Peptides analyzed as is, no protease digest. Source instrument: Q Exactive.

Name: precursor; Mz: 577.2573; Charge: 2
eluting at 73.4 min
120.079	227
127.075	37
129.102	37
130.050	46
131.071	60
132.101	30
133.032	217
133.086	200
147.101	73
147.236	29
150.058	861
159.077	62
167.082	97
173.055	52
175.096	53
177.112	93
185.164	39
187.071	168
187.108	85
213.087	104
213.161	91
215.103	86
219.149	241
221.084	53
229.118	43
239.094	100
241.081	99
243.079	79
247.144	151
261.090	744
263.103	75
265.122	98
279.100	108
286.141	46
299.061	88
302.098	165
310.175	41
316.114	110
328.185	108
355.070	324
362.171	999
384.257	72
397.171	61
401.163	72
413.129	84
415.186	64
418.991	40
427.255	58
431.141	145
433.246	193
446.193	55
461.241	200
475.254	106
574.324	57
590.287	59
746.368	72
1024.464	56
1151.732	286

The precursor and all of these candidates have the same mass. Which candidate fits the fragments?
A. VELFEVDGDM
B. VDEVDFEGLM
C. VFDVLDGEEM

C

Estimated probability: 99%
What each peak is:
y1	150.058
y2	279.100
b2	247.144
b3	362.171
b4	461.241
b5	574.324
b7	746.368
y2-H2O	261.090
a2	219.149
a4	433.246
internal-GE-CO	159.077
internal-DG	173.055
internal-VL-CO	185.164
internal-GE	187.071
internal-DV-CO	187.108
internal-VL	213.161
internal-DV	215.103
internal-LD	229.118
internal-FD	263.103
internal-LDG	286.141
internal-DGE	302.098
internal-GEE	316.114
internal-DVL	328.185
internal-LDGE	415.186
internal-DGEE	431.141
internal-FDVL	475.254
imm. F	120.079